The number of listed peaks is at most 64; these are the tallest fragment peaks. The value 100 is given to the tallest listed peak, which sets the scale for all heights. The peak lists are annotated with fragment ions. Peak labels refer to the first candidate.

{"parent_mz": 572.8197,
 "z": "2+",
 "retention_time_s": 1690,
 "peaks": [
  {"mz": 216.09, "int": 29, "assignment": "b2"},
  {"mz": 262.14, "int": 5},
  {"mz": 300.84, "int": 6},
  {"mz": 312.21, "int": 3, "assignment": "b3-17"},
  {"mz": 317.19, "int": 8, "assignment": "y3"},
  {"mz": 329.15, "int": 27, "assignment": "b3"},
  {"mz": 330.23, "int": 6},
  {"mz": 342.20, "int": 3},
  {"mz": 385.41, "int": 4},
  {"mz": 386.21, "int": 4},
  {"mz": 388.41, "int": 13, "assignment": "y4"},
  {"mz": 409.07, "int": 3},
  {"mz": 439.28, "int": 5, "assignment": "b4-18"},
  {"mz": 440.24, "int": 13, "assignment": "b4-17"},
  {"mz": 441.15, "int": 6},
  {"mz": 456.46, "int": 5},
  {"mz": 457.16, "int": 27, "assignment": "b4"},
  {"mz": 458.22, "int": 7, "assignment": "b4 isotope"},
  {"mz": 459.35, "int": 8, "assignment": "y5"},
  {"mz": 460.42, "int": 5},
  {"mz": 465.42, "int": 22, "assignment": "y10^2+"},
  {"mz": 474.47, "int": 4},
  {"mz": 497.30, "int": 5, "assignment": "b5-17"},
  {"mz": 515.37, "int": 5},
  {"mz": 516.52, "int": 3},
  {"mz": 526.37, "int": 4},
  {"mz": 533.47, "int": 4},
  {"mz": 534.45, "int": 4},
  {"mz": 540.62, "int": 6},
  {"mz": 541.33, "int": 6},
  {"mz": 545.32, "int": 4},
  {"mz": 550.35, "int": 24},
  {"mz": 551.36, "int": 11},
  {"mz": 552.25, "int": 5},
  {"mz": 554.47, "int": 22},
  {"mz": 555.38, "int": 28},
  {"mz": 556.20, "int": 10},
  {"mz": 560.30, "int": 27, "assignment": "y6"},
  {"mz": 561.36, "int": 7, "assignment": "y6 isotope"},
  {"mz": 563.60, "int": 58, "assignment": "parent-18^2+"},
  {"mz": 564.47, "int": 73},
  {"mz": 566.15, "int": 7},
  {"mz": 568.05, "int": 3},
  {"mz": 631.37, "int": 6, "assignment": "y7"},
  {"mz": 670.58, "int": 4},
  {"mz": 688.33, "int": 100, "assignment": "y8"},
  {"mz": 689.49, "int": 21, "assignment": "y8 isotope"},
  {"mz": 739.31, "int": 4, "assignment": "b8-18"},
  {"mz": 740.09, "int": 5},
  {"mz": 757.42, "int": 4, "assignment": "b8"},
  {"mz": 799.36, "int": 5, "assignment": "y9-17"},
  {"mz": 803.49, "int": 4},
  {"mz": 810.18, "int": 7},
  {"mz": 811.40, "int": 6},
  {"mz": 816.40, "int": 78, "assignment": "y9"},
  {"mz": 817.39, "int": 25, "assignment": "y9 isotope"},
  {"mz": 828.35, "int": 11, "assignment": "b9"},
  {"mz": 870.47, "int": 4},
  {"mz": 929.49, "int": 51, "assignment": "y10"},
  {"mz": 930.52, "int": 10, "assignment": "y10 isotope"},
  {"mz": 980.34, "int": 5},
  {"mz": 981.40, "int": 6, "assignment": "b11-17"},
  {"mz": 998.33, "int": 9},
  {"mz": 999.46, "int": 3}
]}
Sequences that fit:
* TNIQGATAAGLK (prob. 0.99)
Modified residues: none | Chemical formula: C48H85N15O17 | Error: +0.1 ppm | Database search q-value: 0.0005 | Protein match: Ig-like domain (Group 2) (SAMN02745229_02748, A0A1M5ZVN4) | Taxon: Butyrivibrio fibrisolvens | Order not shown by the fragments: T1-N2, G10-K12

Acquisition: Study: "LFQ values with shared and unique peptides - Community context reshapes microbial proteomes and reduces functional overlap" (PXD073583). Sample conditions: medium: YCFA medium. Proteins were proteolysed with trypsin. Peptide fragmentation: CID. Fragment tolerance: 0.5 m/z.